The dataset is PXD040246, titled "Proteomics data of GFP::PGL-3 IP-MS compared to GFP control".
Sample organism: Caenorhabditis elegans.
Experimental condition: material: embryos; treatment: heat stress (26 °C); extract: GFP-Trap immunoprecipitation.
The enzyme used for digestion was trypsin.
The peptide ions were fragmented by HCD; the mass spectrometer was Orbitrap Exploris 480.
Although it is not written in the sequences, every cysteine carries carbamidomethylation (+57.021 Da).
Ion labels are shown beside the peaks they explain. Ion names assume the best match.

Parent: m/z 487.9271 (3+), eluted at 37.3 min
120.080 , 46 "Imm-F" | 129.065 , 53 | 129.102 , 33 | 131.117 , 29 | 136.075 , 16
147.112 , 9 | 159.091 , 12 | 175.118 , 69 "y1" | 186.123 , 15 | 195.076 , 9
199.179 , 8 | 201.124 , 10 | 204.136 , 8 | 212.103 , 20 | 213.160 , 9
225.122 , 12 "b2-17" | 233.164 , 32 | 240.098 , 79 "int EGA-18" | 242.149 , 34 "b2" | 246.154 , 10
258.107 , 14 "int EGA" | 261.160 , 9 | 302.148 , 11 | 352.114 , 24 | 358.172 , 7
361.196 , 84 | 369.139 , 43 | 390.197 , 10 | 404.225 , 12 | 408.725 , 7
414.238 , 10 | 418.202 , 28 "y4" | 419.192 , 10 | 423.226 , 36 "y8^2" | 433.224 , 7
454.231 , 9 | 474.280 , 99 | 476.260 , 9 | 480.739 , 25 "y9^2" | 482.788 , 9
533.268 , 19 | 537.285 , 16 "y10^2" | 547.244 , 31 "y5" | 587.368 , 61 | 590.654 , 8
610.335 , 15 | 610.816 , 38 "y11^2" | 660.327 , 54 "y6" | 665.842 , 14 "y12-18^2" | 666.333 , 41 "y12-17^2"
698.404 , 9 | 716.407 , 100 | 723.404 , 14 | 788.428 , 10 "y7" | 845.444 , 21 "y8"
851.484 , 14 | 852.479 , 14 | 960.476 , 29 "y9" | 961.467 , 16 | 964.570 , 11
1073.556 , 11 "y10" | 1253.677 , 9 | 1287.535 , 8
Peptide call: IQFLDGKLEGADR
Match confidence: near certain
Could also be: none in contention
Mods: none
Chemical formula: C64H104N18O21
Precursor mass error: -2.0 ppm
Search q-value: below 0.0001
Observed mass: 1460.759 Da
Order not shown by the fragments: I1-Q2, G10-D12